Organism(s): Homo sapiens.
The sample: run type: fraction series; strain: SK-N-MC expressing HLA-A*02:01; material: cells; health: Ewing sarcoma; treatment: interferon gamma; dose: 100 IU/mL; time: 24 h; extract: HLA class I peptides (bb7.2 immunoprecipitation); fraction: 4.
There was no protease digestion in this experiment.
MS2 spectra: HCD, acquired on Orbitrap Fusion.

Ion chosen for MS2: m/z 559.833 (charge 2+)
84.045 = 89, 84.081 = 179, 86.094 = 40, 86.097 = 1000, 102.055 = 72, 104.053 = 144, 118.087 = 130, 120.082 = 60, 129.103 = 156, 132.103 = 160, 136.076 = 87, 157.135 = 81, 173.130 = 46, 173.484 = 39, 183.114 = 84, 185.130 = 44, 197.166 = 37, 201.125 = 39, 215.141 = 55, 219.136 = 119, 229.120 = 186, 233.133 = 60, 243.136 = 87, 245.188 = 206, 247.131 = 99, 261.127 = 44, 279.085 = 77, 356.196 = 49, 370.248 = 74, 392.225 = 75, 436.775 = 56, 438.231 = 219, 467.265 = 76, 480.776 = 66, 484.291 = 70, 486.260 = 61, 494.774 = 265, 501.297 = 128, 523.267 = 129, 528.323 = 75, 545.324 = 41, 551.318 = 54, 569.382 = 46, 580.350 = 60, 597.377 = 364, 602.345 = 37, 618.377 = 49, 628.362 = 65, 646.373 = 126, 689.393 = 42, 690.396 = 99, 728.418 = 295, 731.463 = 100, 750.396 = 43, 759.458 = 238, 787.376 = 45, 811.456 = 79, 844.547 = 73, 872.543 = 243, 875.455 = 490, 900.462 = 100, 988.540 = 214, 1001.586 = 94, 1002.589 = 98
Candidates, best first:
1) RIFQTLLEV | 55%
2) RKYPTLLEV | 40%
The fragments do not clearly separate these candidates.
Annotation for the leading candidate: 84.045 [immonium E-H2O], 86.097 [immonium L/I], 102.055 [immonium E], 118.087 [y1+], 120.082 [immonium F], 229.120 [y2-H2O+], 247.131 [y2+], 436.775 [b7++], 501.297 [b8++], 545.324 [b4+], 551.318 [prec-NH3++], 618.377 [a5+], 628.362 [b5-H2O+], 646.373 [b5+], 731.463 [a6+], 759.458 [b6+], 844.547 [a7+], 872.543 [b7+], 1001.586 [b8+], 1002.589 [b8+ isotope]
Apparently also in the isolation window: KLQNIMM(ox)LL, 2+, precursor 560.32. Ions: 132.103 [y1+], 245.188 [y2+], 370.248 [b3+], 392.225 [y3+], 484.291 [b4+], 523.267 [y4+], 597.377 [b5+], 728.418 [b6+], 750.396 [y6+], 875.455 [b7+], 988.540 [b8+]